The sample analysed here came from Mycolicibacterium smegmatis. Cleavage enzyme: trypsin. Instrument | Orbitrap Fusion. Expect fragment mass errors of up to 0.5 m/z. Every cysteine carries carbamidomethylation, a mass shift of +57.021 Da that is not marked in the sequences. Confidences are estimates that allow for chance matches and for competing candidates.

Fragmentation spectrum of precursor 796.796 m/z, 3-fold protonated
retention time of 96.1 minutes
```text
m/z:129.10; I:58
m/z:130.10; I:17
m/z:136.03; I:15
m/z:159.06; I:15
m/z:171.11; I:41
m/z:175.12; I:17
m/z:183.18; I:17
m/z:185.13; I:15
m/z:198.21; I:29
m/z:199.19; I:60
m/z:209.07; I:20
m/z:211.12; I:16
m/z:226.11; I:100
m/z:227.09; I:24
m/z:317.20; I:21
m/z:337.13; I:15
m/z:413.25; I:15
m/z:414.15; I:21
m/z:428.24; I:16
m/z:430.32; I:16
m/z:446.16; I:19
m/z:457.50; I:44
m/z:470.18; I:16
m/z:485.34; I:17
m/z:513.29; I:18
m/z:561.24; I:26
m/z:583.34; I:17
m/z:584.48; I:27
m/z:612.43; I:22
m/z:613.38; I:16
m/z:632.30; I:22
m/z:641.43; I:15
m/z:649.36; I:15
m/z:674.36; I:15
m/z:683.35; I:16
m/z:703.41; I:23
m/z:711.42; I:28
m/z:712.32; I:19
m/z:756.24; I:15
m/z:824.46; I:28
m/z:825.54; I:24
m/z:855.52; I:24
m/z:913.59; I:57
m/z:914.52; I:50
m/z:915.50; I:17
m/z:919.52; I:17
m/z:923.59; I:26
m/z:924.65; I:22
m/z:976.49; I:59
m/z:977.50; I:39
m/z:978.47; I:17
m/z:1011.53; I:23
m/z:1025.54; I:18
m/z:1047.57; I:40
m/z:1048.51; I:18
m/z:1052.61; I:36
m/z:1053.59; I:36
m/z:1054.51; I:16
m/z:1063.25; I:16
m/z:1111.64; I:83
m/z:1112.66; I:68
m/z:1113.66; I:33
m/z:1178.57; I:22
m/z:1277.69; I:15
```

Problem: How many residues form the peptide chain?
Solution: Length: 23 residues.

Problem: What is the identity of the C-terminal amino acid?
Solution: It is lysine (K).

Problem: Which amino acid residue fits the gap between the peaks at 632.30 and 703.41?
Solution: Subtraction gives 71.11, which matches the residue mass of alanine (A) (71.04).

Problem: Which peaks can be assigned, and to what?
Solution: y4 (446.16), y6 +SV (632.30), y7 +A (703.41), y9 +PL (913.59), y9++ (457.50), y11 +PT (1111.64), b5 (513.29), b6 +V (612.43), b7 +V (711.42), b8 +L (824.46), b8++ (413.25), b9 +V (923.59), b10 +E (1052.61), b12 +PQ (1277.69), y1-H2O (129.10), y4-H2O (428.24), a5 (485.34), y11 isotope (1112.66)

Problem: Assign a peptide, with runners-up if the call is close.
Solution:
- KLGVDVVLVEPQPTPLASVLGEK (prob. 0.99)

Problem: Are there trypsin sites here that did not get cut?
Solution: Missed after K1; count 1.

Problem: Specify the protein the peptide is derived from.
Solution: FAD-dependent pyridine nucleotide-disulfide oxidoreductase (MSMEI_1381, I7G5J6), residues 167 to 189.

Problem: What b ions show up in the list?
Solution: b5, b6, b7, b8, b9, b10 and b12.

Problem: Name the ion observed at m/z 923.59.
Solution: The peak at m/z 923.59 is assigned to b9, which represents the first 9 residues (KLGVDVVLV), charge 1+.